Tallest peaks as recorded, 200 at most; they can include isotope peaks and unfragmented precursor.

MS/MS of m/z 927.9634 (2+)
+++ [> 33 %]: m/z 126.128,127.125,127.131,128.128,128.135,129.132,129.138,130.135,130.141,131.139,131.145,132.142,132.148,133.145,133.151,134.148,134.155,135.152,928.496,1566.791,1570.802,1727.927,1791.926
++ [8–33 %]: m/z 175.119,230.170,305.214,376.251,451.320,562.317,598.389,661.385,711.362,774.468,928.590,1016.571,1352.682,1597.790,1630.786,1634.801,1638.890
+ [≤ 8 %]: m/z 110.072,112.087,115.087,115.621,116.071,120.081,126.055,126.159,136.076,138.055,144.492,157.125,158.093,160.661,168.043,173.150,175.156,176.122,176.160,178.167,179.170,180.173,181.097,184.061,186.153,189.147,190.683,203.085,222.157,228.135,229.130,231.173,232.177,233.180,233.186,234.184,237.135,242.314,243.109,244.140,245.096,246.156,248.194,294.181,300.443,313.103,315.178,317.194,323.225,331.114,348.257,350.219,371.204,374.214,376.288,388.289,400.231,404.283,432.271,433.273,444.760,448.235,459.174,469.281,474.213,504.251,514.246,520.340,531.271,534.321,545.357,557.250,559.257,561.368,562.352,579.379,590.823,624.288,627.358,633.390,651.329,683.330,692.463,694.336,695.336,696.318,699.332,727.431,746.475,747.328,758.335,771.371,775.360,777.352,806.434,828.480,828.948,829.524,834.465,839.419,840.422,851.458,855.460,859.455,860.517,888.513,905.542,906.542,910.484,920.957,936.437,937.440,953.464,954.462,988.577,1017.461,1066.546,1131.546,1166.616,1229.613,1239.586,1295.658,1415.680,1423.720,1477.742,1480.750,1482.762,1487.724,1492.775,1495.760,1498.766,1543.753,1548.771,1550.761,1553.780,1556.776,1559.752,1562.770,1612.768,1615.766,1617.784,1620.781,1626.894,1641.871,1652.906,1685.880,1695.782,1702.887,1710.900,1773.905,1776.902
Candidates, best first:
  [TMTpro]-AGEVINQPM[Oxidation]MM[Oxidation]AAR [possible]
  [TMTpro]-AGEVINQPM[Oxidation]M[Oxidation]MAAR [unlikely]
  [TMTpro]-AGEVINQPMM[Oxidation]M[Oxidation]AAR [unlikely]
Source protein: Vinculin (VCL, P18206) | Protein positions: 890-903 | Neutral mass: 1853.912 Da
Peaks accounted for under the best match:
  112.087 immonium R-NH3
  126.128 reporter ion
  127.125 reporter ion
  127.131 reporter ion
  128.128 reporter ion
  128.135 reporter ion
  129.132 reporter ion
  129.138 reporter ion
  130.135 reporter ion
  130.141 reporter ion
  131.139 reporter ion
  131.145 reporter ion
  132.142 reporter ion
  132.148 reporter ion
  133.145 reporter ion
  133.151 reporter ion
  134.148 reporter ion
  134.155 reporter ion
  135.152 reporter ion
  158.093 y1-NH3
  175.119 y1
  176.122 y1+i
  229.130 y2-NH3
  246.156 y2
  305.214 cleaved tag
  317.194 y3
  348.257 a1
  376.251 b1
  400.231 y4-CH4SO
  433.273 b2
  531.271 y5-CH4SO
  534.321 a3
  562.317 b3
  633.390 a4
  661.385 b4
  746.475 a5
  774.468 b5
  775.360 y7-CH4SO
  860.517 a6
  888.513 b6
  988.577 a7
  1016.571 b7
  1017.461 y9-CH4SO
  1229.613 y11-CH4SO
  1415.680 y13-CH4SO

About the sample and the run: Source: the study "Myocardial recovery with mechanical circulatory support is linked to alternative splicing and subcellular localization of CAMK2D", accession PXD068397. Sampled organism(s): Homo sapiens. The peptides result from digestion with trypsin. Instrument | Q Exactive HF-X. Multiply charged fragments may be listed at their singly charged m/z, since the data were charge-deconvoluted.